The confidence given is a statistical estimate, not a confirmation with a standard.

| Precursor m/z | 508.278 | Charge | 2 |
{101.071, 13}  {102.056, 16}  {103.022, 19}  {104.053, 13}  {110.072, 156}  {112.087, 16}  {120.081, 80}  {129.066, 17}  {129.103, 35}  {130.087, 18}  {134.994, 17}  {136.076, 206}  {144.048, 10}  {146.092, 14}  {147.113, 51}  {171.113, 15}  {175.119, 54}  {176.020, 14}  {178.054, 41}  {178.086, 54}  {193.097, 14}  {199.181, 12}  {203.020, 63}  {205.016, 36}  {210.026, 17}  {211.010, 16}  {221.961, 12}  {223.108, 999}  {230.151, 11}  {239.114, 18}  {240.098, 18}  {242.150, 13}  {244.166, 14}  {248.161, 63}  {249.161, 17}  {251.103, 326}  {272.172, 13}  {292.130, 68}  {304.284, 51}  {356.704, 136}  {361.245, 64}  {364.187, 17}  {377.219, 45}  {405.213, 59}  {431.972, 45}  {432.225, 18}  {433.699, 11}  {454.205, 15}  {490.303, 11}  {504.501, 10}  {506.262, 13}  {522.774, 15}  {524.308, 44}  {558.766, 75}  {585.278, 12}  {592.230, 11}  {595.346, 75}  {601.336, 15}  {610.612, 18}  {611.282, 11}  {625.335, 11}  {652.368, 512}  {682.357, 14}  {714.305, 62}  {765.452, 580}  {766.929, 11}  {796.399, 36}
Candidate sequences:
* SYLGAYITK (firm, 99%)
Chemical formula: C48H74N10O14
Intensity explained: 69%
Protein's organism: Homo sapiens
Measured neutral mass: 1014.541 Da
Order taken from the database: S1-Y2
Annotation: 223.108: a2, 765.452: y7, 652.368: y6, 251.103: b2, 136.076: imm. Y, 595.346: y5, 292.130: int GAY, 361.245: y3, 248.161: y2, 405.213: int YLGA, 147.113: y1, 524.308: y4, 129.103: y1-H2O, 130.087: y1-NH3, 129.066: int GA, 364.187: b3, 171.113: int LG, 242.150: int LGA, 101.071: int GA-CO, 230.151: y2-H2O

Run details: Organism: Homo sapiens. Conditions of this sample: strain: U2OS; material: cells; method: Q Exactive HF; fraction: F4. Digestion was done with trypsin. Frag. method: HCD.